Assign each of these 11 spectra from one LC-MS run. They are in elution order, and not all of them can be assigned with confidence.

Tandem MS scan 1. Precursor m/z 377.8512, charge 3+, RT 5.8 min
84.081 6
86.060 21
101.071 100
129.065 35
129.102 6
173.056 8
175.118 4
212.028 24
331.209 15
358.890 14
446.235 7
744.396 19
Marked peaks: 101.071 = a1; 175.118 = y1
Candidate: QQSQVEEQR (confidence 0.60)
Neutral mass: 1130.532 Da

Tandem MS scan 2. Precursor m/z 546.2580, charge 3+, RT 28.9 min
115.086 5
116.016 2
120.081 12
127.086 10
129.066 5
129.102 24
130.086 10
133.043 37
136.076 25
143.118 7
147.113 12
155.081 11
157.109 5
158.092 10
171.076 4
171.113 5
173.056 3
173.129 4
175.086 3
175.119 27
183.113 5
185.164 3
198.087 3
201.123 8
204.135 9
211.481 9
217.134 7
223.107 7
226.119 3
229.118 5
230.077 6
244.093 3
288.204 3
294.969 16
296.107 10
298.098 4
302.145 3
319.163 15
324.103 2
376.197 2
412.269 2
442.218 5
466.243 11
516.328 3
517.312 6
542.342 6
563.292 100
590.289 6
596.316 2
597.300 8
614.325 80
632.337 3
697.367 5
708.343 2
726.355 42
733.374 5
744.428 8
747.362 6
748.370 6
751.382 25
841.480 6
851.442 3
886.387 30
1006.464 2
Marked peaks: 120.081 = imm(F); 133.043 = imm(C(cam)); 136.076 = imm(Y); 157.109 = y1-H2O; 158.092 = y1-NH3; 175.119 = y1; 296.107 = int. C[Carbamidomethyl]Y-CO; 298.098 = int. HC[Carbamidomethyl]; 302.145 = y3-NH3; 324.103 = int. C[Carbamidomethyl]Y; 376.197 = b7++; 412.269 = b4; 466.243 = y4; 563.292 = y5; 596.316 = b6-H2O; 597.300 = b6-NH3; 614.325 = b6; 708.343 = y6-H2O; 726.355 = y6; 733.374 = b7-H2O; 751.382 = b7; 886.387 = y7
Candidate: RGVVSDHC[Carbamidomethyl]YPFSGR (confidence 0.99)
Intensity explained: 62%; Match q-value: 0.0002; Organism: Homo sapiens; Neutral mass: 1635.752 Da

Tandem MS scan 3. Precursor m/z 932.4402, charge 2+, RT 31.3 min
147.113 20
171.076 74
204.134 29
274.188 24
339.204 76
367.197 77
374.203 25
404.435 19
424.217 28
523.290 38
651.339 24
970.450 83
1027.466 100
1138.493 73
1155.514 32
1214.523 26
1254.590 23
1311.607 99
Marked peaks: none
Candidate: unassigned
Neutral mass: 1862.866 Da

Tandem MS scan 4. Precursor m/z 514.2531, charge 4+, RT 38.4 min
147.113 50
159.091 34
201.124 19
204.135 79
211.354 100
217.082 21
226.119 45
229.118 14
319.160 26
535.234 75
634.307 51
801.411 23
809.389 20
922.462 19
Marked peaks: 147.113 = y1; 159.091 = imm(W); 201.124 = a2; 204.135 = y2; 217.082 = int. SE; 226.119 = int. PQ; 229.118 = b2; 319.160 = y3; 535.234 = y5; 634.307 = y6; 809.389 = b7
Candidate: IDRGETHLWSPQVSEDGK (confidence 0.90)
Intensity explained: 75%; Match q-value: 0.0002; Organism: Homo sapiens; Neutral mass: 2052.983 Da

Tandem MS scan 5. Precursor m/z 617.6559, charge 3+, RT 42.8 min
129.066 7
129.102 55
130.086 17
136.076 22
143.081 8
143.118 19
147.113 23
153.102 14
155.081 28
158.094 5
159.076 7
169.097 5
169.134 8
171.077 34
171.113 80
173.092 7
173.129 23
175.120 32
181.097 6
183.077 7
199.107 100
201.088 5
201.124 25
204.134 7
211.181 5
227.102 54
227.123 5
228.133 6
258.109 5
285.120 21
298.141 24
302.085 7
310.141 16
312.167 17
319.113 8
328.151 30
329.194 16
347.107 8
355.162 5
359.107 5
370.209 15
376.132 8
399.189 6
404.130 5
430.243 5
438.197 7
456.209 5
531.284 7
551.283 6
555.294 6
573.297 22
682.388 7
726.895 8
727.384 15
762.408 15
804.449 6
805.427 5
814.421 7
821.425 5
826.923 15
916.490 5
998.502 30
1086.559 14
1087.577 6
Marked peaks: 129.066 = int. AG; 155.081 = int. PG; 158.094 = y1-NH3; 171.113 = a2; 173.092 = int. EA-CO; 175.120 = y1; 181.097 = b2-H2O; 183.077 = int. EA-H2O; 199.107 = b2; 201.088 = int. EA; 227.102 = int. PE; 258.109 = int. EAG; 298.141 = int. PEA; 310.141 = b3-H2O; 312.167 = y3-NH3; 328.151 = b3; 329.194 = y3; 355.162 = int. PEAG; 399.189 = b4; 430.243 = y4; 438.197 = b5-H2O; 456.209 = b5; 531.284 = y5; 551.283 = b6-H2O; 726.895 = y14++; 762.408 = y15++; 814.421 = y7; 826.923 = y16++; 998.502 = y9
Candidate: TPEAGLAGRPSPWTTPGR (confidence 0.99)
Intensity explained: 55%; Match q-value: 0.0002; Organism: Homo sapiens; Neutral mass: 1849.946 Da

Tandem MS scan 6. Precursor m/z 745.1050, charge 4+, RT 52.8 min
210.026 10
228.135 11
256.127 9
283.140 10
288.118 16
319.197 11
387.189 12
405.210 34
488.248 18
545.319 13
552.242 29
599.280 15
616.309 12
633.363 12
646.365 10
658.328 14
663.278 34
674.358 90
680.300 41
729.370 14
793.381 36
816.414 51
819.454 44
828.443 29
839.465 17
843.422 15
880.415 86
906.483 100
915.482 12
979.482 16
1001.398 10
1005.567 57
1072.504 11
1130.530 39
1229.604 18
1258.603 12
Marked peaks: 228.135 = int. LN; 405.210 = y4; 545.319 = b4; 552.242 = y5; 646.365 = a5; 663.278 = y6-NH3; 674.358 = b5; 680.300 = y6; 793.381 = y7; 816.414 = y8-CH4SO; 828.443 = b7; 880.415 = y8; 915.482 = y9-CH4SO; 979.482 = y9; 1258.603 = b11
Candidate: RQIFEPGLGMEHC[Carbamidomethyl]DTLNVSLQM[Oxidation]GSNK (confidence 0.90)
Intensity explained: 52%; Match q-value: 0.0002; Organism: Homo sapiens; Neutral mass: 2976.391 Da

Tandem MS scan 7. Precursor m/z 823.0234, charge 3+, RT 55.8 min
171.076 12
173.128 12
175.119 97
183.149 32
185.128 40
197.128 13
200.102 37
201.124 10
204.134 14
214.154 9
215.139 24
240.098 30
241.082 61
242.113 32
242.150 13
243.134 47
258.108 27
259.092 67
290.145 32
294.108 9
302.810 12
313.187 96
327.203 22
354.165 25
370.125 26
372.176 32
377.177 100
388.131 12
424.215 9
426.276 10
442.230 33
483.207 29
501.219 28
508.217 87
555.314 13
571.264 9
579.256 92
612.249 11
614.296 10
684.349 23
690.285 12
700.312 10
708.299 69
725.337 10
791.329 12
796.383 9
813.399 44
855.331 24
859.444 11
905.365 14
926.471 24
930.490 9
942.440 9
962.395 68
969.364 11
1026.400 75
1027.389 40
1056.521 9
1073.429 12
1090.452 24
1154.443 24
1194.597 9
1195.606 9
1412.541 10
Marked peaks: 175.119 = y1; 185.128 = b2; 200.102 = int. AQ; 214.154 = int. QL-CO; 215.139 = int. LE-CO; 240.098 = int. EQ-H2O; 241.082 = int. EE-H2O; 242.150 = int. QL; 243.134 = int. LE; 258.108 = int. EQ; 259.092 = int. EE; 290.145 = y2; 313.187 = b3; 354.165 = int. LEE-H2O; 370.125 = int. EEE-H2O; 372.176 = int. LEE; 377.177 = y3; 388.131 = int. EEE; 426.276 = b4; 442.230 = int. AQLE; 501.219 = int. LEEE; 508.217 = y4; 555.314 = b5; 579.256 = y5; 684.349 = b6; 690.285 = y6-H2O; 708.299 = y6; 791.329 = y7-CH4SO; 813.399 = b7; 855.331 = y7; 926.471 = b8; 962.395 = y9-CH4SO; 969.364 = y8; 1026.400 = y9; 1090.452 = y10-CH4SO; 1154.443 = y10; 1412.541 = y12
Candidate: IAQLEEELEEEQGNM[Oxidation]EAMSDR (confidence 0.99)
Intensity explained: 79%; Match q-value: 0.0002; Organism: Homo sapiens; Neutral mass: 2466.048 Da

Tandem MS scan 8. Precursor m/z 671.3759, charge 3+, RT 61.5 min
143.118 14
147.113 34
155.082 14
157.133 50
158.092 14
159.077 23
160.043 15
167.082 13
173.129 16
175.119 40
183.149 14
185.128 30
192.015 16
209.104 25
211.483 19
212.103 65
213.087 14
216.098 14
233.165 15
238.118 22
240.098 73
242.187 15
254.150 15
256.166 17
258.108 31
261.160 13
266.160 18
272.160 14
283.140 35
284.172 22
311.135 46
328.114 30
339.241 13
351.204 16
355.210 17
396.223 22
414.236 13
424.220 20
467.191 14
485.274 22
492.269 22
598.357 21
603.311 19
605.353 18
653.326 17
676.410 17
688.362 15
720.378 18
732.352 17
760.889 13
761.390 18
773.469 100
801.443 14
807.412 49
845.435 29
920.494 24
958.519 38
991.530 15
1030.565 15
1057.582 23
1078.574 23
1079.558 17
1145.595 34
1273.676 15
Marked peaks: 158.092 = y1-NH3; 175.119 = y1; 240.098 = b2-H2O; 256.166 = int. AIA; 258.108 = b2; 311.135 = b3-H2O; 424.220 = b4-H2O; 485.274 = int. LKDQ; 676.410 = y6; 688.362 = b13-H2O++; 773.469 = y7; 1030.565 = y9; 1145.595 = y10; 1273.676 = y11
Candidate: EQAIALLKDQEPGAFIIR (confidence 0.90)
Intensity explained: 30%; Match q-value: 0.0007; Organism: Homo sapiens; Neutral mass: 2011.106 Da

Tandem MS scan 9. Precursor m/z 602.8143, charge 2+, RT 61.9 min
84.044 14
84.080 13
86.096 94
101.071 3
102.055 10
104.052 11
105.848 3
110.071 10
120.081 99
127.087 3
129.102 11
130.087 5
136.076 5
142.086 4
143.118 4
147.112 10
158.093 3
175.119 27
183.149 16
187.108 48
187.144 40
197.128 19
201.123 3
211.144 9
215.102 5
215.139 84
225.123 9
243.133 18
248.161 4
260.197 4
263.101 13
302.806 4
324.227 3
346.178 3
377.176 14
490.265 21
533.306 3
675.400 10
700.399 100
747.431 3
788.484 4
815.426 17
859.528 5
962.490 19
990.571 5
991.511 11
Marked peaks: 84.044 = imm(E-H2O); 86.096 = imm(L/I); 102.055 = a1; 120.081 = imm(F); 158.093 = y1-NH3; 175.119 = y1; 183.149 = int. PI-CO; 201.123 = int. IS; 211.144 = int. PI; 215.139 = a2; 225.123 = b2-H2O; 243.133 = b2; 263.101 = int. FD; 324.227 = int. PII; 377.176 = y3; 490.265 = y4; 700.399 = y6; 815.426 = y7; 962.490 = y8
Candidate: ELFDPIISDR (confidence 0.99)
Intensity explained: 70%; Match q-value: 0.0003; Organism: Homo sapiens; Neutral mass: 1203.614 Da

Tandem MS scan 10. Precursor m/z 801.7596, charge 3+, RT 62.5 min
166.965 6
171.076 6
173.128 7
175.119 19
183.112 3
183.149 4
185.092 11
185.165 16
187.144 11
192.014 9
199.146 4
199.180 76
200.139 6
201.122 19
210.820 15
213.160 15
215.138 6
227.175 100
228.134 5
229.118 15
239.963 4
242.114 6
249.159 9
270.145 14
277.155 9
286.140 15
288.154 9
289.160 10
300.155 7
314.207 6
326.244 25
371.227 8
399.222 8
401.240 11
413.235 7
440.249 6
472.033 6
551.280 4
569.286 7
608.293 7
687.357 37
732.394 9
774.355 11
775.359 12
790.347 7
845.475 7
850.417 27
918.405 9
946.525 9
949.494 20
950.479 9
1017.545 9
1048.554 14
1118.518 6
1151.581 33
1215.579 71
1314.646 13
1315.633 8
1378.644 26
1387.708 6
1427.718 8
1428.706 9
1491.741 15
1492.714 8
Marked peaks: 175.119 = y1; 199.180 = a2; 227.175 = b2; 270.145 = int. STV-H2O; 286.140 = int. VEG; 288.154 = int. STV; 300.155 = int. EGI; 314.207 = int. TVI; 326.244 = b3; 399.222 = int. LVEG; 401.240 = int. ISTV; 608.293 = y10++; 790.347 = y6; 918.405 = y7; 1118.518 = y9; 1151.581 = y10-CH4SO; 1215.579 = y10; 1314.646 = y11-CH4SO; 1378.644 = y11; 1491.741 = y12
Candidate: ILVEGISTVIYPSLQTEM[Oxidation]THR (confidence 0.90)
Intensity explained: 52%; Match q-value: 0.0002; Organism: Homo sapiens; Neutral mass: 2402.257 Da

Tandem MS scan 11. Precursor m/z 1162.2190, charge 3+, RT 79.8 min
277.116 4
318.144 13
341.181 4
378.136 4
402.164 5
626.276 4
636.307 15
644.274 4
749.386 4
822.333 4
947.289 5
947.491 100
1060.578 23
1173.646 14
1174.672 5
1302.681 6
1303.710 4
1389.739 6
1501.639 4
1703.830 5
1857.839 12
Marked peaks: 277.116 = int. FE; 636.307 = y5; 749.386 = y6; 822.333 = b7; 947.491 = y8; 1060.578 = y9; 1173.646 = y10; 1302.681 = y11; 1389.739 = y12; 1703.830 = y15
Candidate: ALDDMFESSTLSDGQAIADQSEIIPTLGQFER (confidence 0.90)
Intensity explained: 74%; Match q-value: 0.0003; Organism: Homo sapiens; Neutral mass: 3483.635 Da

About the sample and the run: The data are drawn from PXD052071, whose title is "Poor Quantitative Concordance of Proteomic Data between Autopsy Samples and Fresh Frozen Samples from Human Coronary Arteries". The sample under study is from Homo sapiens. Conditions of this sample: material: left anterior descending coronary artery, distal segment. The protein sample was treated with trypsin for digestion. Fragmentation by HCD; spectra measured on Q Exactive HF.